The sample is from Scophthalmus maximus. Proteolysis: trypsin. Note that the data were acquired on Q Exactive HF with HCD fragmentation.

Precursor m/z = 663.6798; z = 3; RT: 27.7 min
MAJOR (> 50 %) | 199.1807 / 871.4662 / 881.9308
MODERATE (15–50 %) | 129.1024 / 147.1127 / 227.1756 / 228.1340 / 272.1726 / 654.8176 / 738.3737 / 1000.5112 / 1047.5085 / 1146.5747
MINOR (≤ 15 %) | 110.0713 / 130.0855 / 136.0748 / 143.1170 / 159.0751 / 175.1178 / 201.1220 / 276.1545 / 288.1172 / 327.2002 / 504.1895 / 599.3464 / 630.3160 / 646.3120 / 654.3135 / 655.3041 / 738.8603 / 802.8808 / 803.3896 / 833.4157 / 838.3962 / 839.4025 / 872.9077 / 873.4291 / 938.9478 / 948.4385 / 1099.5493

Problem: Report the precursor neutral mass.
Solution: Multiplying (m/z − 1.00728) by 3 gives a neutral mass of 1988.018 Da.

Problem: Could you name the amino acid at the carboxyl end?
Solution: Lysine, i.e. K.

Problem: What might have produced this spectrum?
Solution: LISAETDIVVDHYKEEK, almost certain, 99%

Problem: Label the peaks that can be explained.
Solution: 147.11 -> y1; 276.15 -> y2; 833.42 -> y6; 948.44 -> y7; 1047.51 -> y8; 1146.57 -> y9; 738.37 -> y12(2+); 802.88 -> y13(2+); 881.93 -> y15(2+); 227.18 -> b2; 129.10 -> y1-18; 130.09 -> y1-17; 872.91 -> y15-18(2+); 199.18 -> a2; 159.08 -> int SA; 201.12 -> int IS; 288.12 -> int SAE; 110.07 -> imm(H); 136.07 -> imm(Y); 803.39 -> y13(2+) isotope